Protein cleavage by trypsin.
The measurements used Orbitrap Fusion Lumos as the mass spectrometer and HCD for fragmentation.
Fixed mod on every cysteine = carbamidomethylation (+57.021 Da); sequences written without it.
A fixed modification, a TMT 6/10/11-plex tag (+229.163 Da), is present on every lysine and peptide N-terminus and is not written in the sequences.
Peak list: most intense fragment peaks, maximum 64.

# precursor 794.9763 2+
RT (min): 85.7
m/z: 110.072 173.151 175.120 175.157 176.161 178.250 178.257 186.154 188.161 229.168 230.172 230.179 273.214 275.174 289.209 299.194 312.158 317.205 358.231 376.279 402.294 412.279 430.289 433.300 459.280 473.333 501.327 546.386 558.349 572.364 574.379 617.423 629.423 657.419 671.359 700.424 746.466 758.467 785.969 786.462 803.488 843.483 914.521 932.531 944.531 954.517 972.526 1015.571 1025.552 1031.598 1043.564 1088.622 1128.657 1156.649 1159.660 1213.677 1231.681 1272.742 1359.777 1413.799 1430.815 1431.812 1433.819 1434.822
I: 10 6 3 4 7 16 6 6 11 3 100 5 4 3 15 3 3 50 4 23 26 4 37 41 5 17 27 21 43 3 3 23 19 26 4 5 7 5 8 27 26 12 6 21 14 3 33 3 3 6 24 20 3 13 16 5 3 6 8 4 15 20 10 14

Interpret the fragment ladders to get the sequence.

Precursor (2+) at m/z 794.9763: neutral mass 1587.938 Da.

The y ions, taken from the C-terminus, build up from water plus a proton (19.018):
y1 376.279: +357.261 = K(+229.16)
y2 433.300: +57.021 = G
y3 546.386: +113.086 = L/I
y4 617.423: +71.037 = A
y5 746.466: +129.043 = E
y6 803.488: +57.022 = G
y7 932.531: +129.043 = E
y8 1031.598: +99.067 = V
y9 1088.622: +57.024 = G
y10 1159.660: +71.038 = A
y11 1272.742: +113.082 = L/I
MH+ exceeds the last y ion by 316.20, corresponding to S with the terminal +229.16

Reading from the N-terminal end, the b series starts at a proton (1.007):
b1 317.205: +316.198 = S with the terminal +229.16
b2 430.289: +113.084 = L/I
b3 501.327: +71.038 = A
b4 558.349: +57.022 = G
b5 657.419: +99.070 = V
b6 786.462: +129.043 = E
b7 843.483: +57.021 = G
b8 972.526: +129.043 = E
b9 1043.564: +71.038 = A
b10 1156.649: +113.085 = L/I
b11 1213.677: +57.028 = G
How far from the last b ion to MH+ minus water? 357.26 = K(+229.16)

Answer: the peptide is SLAGVEGEALGK, with calculated mass 1587.924 Da. The mass differences alone cannot distinguish L from I.

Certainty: high, 99%
Annotation: 230.172 tag ion, 289.209 a1, 317.205 b1, 376.279 y1, 402.294 a2, 412.279 b2-H2O, 430.289 b2, 433.300 y2, 473.333 a3, 501.327 b3, 546.386 y3, 558.349 b4, 617.423 y4, 629.423 a5, 657.419 b5, 746.466 y5, 758.467 a6, 785.969 precursor-H2O²⁺, 786.462 b6, 803.488 y6, 843.483 b7, 914.521 y7-H2O, 932.531 y7, 944.531 a8, 954.517 b8-H2O, 972.526 b8, 1015.571 a9, 1025.552 b9-H2O, 1031.598 y8, 1043.564 b9, 1088.622 y9, 1128.657 a10, 1156.649 b10, 1159.660 y10, 1213.677 b11, 1272.742 y11